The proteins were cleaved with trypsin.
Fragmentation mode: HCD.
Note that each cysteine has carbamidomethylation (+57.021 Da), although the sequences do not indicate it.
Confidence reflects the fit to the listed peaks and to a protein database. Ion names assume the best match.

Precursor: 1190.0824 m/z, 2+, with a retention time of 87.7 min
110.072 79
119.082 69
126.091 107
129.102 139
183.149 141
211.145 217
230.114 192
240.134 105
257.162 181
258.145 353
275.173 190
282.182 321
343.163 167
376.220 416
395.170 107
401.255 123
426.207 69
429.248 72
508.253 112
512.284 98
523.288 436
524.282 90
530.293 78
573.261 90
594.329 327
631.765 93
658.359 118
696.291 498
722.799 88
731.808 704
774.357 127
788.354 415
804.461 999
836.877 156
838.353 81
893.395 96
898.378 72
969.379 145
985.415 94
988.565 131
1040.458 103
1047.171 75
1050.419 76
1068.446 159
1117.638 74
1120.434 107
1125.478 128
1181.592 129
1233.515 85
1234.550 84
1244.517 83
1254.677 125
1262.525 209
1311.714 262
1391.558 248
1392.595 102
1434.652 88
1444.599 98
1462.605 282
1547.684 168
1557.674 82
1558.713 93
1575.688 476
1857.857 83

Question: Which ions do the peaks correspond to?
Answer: 804.461 (y7); 731.808 (b13^2); 696.291 (b12^2); 1575.688 (b14); 523.288 (y4); 376.220 (y3); 788.354 (b14^2); 258.145 (y2-NH3); 594.329 (y5); 282.182 (internal ALP); 1462.605 (b13); 1311.714 (y12); 1391.558 (b12); 211.145 (internal LP); 1262.525 (b11); 230.114 (internal TQ); 275.173 (y2); 257.162 (y2-H2O); 343.163 (b3); 1068.446 (b9); 836.877 (b15^2); 969.379 (b8); 183.149 (internal LP-CO); 129.102 (y1-H2O); 988.565 (y9); 1125.478 (b10); 1254.677 (y11); 658.359 (internal PLAFTQ); 395.170 (internal GHEA); 1040.458 (a9); 1444.599 (b13-H2O); 631.765 (b11^2); 573.261 (b5-H2O); 722.799 (b13-H2O^2); 1244.517 (b11-H2O); 1557.674 (b14-H2O); 838.353 (b7); 110.072 (immonium H); 1050.419 (b9-H2O); 1117.638 (y10); 429.248 (internal PLAF); 426.207 (b4-H2O)

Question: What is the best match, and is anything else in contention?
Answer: (ac)-KGDTFSCMVGHEALPLAFTQK (99%)